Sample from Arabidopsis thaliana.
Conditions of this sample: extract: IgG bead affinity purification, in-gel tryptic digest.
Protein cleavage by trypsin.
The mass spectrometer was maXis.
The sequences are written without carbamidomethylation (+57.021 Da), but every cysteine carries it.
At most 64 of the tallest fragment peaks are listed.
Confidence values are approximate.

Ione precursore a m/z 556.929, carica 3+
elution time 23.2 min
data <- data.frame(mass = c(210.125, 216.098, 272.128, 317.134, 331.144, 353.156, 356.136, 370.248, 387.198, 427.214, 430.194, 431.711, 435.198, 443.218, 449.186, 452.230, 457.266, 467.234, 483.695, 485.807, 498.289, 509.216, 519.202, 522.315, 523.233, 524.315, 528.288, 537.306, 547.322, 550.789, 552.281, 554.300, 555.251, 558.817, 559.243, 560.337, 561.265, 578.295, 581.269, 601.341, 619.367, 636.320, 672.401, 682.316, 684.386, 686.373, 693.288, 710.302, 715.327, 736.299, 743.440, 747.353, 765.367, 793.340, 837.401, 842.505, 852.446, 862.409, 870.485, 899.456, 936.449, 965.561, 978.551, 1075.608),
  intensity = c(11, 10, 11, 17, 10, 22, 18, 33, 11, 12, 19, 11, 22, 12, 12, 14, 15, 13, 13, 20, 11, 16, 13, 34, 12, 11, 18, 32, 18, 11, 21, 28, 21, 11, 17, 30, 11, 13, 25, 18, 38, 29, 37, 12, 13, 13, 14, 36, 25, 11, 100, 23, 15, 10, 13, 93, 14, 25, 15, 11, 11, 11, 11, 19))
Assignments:
m/z 523.233: y5
m/z 636.320: y6
m/z 765.367: y7
m/z 862.409: y8
m/z 431.711: y8++
m/z 216.098: b2
m/z 353.156: b3
m/z 452.230: b4
m/z 581.269: b5
m/z 710.302: b6
m/z 747.353: y7-H2O
m/z 435.198: b4-NH3
m/z 693.288: b6-NH3
m/z 682.316: a6
Match: NTHVEEPPEISSSDK
Match probability: 99%
Close rivals: none in contention
Modifications: none | Calculated monoisotopic mass: 1667.7639 Da | Cleavages seen: 9 of 14 | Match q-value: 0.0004 | Observed mass: 1667.765 Da | Cleavage: one end was not made by the enzyme | Order not fixed by the main ion series: N1-T2, S11-K15